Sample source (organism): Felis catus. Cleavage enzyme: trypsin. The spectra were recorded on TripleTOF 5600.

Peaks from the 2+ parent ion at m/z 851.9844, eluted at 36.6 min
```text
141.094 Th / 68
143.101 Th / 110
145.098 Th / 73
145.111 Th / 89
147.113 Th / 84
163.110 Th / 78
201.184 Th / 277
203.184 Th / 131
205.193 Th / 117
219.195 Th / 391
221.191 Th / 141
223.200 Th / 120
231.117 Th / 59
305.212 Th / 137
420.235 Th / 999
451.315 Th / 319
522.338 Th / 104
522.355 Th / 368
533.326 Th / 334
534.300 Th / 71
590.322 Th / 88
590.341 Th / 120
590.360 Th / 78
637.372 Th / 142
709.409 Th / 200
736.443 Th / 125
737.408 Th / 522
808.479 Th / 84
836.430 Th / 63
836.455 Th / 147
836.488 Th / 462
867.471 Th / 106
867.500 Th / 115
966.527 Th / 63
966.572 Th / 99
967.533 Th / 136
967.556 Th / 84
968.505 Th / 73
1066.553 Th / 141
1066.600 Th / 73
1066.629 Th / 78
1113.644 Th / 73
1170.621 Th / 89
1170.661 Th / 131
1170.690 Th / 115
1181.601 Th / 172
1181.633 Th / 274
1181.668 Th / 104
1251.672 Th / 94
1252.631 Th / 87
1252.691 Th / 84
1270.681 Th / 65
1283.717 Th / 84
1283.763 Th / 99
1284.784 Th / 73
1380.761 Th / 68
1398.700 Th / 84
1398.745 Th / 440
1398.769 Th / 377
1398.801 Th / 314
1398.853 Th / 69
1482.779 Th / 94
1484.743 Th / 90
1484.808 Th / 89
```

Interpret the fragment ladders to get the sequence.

The precursor has m/z 851.9844 and charge 2+, which gives a neutral mass of 1701.954 Da.

y-ion ladder, read starting at the C-terminus, from H2O plus a proton (19.018):
y1 451.315: +432.297 = K(+304.21)
y2 522.355: +71.040 = A
y3 637.372: +115.017 = D
y4 736.443: +99.071 = V
y5 867.500: +131.057 = M
y6 966.572: +99.072 = V
y7 1113.644: +147.072 = F
y8 1170.661: +57.017 = G
Interval from the last y ion to the full peptide (MH+): 532.30 = a gap that could be D + L/I, or E + V, or M + P, or N + N, after taking off the terminal +304.21

Stepping through the b ions from the N-terminus, beginning from a proton (1.007):
b1 420.235: +419.228 = D with the terminal +304.21
b2 533.326: +113.091 = L/I
b3 590.341: +57.015 = G
b4 737.408: +147.067 = F
b5 836.488: +99.080 = V
b6 967.533: +131.045 = M
b7 1066.600: +99.067 = V
b8 1181.633: +115.033 = D
Gap from the last b ion to MH+ - H2O: 503.32 = a gap that could be A + K(+304.21)

For the matched peptide, (itraq8)-DIGFVMVDAK(itraq8), the calculated mass is 1701.959 Da. Note that the steps do not separate L from I.

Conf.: 0.99
Marked peaks:
m/z 231.117: VM internal
m/z 305.212: intact tag
m/z 420.235: b1
m/z 451.315: y1
m/z 522.355: y2
m/z 533.326: b2
m/z 590.341: b3
m/z 637.372: y3
m/z 736.443: y4
m/z 737.408: b4
m/z 836.488: b5
m/z 867.500: y5
m/z 966.572: y6
m/z 967.533: b6
m/z 1066.600: b7
m/z 1113.644: y7
m/z 1170.661: y8
m/z 1181.633: b8
m/z 1252.631: b9
m/z 1283.717: y9